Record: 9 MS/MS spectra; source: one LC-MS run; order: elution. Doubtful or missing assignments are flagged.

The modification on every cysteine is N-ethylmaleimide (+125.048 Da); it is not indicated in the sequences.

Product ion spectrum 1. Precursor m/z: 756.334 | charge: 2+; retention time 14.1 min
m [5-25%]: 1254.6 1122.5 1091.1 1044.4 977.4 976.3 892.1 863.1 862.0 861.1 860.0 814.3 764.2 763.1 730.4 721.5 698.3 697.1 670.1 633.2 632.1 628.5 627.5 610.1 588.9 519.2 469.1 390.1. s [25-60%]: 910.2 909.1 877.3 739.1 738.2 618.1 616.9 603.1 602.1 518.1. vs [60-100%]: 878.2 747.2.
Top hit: QEYNVNMNGANEK as its M+1 isotope 40% or QEYNVNMN(deam)GANEK 30% or QEYN(deam)VNMNGANEK 20% or QEYNVNMNGAN(deam)EK 5%
Explained peaks for the leading candidate: [(390.1, "y3"), (518.1, "y5 or b4-NH3"), (632.1, "y6"), (763.1, "y7"), (877.3, "y8"), (976.3, "y9 or b8-NH3")]

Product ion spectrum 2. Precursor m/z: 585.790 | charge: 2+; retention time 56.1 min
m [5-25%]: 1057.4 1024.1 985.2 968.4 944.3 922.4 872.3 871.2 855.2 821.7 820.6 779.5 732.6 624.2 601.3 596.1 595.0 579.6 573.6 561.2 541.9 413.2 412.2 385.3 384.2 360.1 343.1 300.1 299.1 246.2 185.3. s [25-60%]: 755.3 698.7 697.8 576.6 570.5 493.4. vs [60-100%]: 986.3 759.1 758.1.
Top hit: IANIYDMAMK as its M+1 isotope 99%
Order taken from the database: I1-A2, D6-K10
Explained peaks: [(185.3, "b2"), (299.1, "b3"), (384.2, "a4"), (412.2, "b4"), (493.4, "y8(2+)"), (576.6, "precursor-H2O(2+)"), (595.0, "y5"), (758.1, "y6"), (871.2, "y7"), (968.4, "y8-NH3"), (985.2, "y8")]

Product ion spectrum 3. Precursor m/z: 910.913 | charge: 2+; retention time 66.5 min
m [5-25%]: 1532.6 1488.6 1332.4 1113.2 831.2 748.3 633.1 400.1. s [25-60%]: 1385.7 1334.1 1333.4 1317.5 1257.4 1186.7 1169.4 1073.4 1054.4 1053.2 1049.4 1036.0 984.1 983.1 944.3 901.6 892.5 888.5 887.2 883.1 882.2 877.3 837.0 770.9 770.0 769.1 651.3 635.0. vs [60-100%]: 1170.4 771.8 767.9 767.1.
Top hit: ASSEIYGETDPSFFGGR as its M+1 isotope 90%
Order taken from the database: A1-S2, S3-I5, G7-E8, P11-R17
Explained peaks: [(633.1, "b6-H2O"), (651.3, "b6"), (767.1, "y7"), (831.2, "y15(2+)"), (837.0, "b8"), (882.2, "y8"), (901.6, "precursor-H2O(2+)"), (983.1, "y9"), (1053.2, "b10"), (1169.4, "y11"), (1332.4, "y12")]

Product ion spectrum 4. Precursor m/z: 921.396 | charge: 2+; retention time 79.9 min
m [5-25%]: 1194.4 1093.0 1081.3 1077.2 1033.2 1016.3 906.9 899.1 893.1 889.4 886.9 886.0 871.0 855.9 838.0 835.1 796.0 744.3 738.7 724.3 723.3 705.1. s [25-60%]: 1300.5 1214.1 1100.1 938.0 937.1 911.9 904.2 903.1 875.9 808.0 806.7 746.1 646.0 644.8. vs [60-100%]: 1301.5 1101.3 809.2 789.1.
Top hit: YTFESLYEYNQCR as its M+1 isotope 75% or YTFESLYEYN(deam)QCR 5%
Explained peaks for the leading candidate: [(789.1, "y11(2+)"), (808.0, "y5"), (911.9, "precursor-H2O(2+)"), (937.1, "y6"), (1033.2, "b8"), (1100.1, "y7"), (1300.5, "y9")]

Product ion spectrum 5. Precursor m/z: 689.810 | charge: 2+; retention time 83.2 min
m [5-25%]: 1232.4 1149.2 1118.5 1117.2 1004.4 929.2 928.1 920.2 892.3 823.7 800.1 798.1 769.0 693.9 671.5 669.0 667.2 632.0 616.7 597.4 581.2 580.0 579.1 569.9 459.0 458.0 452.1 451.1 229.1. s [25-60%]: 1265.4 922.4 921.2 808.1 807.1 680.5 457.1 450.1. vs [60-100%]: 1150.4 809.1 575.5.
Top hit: LDCLDLEGMDK as its M+2 isotope 99%
Order taken from the database: D5-L6, G8-K11
Explained peaks: [(229.1, "b2"), (450.1, "y4"), (457.1, "b3"), (569.9, "b4"), (579.1, "y5"), (632.0, "y10(2+)"), (667.2, "b5-H2O"), (680.5, "precursor-NH3(2+)"), (798.1, "b6"), (807.1, "y7"), (920.2, "y8")]

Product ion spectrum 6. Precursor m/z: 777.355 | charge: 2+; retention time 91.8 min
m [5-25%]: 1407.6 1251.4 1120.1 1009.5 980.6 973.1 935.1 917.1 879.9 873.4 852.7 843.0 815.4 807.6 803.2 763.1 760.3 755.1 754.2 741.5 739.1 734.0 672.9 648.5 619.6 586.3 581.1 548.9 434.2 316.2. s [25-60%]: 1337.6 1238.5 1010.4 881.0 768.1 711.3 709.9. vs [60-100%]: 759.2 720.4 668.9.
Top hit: SEVCEGLEFMGVK as its M+1 isotope 99%
Order taken from the database: S1-E2, V3-E5, G6-L7, F9-K13
Explained peaks: [(581.1, "y5"), (668.9, "y11(2+)"), (672.9, "b5"), (709.9, "y6"), (768.1, "precursor-H2O(2+)"), (843.0, "b7")]

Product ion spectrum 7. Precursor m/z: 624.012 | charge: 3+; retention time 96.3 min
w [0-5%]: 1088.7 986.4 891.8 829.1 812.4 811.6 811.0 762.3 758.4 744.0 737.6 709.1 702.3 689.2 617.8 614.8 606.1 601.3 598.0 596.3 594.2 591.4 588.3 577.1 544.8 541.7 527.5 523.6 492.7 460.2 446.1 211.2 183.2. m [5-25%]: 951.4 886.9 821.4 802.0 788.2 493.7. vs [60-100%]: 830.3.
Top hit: PIGSWQLHYVTLQVTK 99%
Source protein: Meprin A subunit beta (Mep1b, Q61847)
Order taken from the database: W5-L7, V10-T11, L12-K16
Explained peaks: [(183.2, "a2"), (211.2, "b2"), (460.2, "b8(2+)"), (541.7, "b9(2+)"), (544.8, "y9(2+)"), (588.3, "y5"), (758.4, "y12(2+)"), (788.2, "y7"), (802.0, "y13(2+)"), (821.4, "y14-H2O(2+)"), (830.3, "y14(2+)"), (886.9, "y15(2+)"), (951.4, "y8"), (1088.7, "y9")]

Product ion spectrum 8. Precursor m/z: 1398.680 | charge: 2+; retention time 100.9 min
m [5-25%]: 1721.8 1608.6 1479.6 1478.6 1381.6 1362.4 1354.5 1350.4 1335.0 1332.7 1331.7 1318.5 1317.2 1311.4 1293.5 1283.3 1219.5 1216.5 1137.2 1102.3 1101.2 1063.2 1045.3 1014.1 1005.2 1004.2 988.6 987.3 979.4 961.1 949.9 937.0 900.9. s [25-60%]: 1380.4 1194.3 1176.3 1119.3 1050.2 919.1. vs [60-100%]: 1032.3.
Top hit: LTTENGQTDDLEFTENPLTETVTVK as its M+1 isotope 55% or LTTENGQTDDLEFTEN(deam)PLTETVTVK 5%
Explained peaks for the leading candidate: [(987.3, "y9"), (1101.2, "y10"), (1102.3, "y10 isotope"), (1119.3, "y20(2+)"), (1176.3, "y21(2+)"), (1331.7, "y12"), (1332.7, "y12 isotope"), (1478.6, "y13")]

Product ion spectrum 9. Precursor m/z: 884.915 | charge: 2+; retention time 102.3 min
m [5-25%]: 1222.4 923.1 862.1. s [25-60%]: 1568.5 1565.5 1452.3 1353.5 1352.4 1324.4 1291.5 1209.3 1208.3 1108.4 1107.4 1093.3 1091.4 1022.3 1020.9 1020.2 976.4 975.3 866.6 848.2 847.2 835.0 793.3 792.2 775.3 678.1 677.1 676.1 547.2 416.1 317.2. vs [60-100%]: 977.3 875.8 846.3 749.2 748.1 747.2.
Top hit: VTDEDTMEVAEMVLGK as its M+2 isotope 90%
Order taken from the database: V1-M7, L14-K16
Explained peaks: [(317.2, "y3"), (416.1, "y4"), (547.2, "y5"), (676.1, "y6"), (747.2, "y7"), (792.2, "b7"), (846.3, "y8"), (975.3, "y9"), (1020.2, "b9"), (1091.4, "b10")]

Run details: The digest was prepared with trypsin. Instrument = Orbitrap Fusion Lumos; fragmentation = CID. Low-resolution MS/MS; allow 0.5 m/z on fragment masses.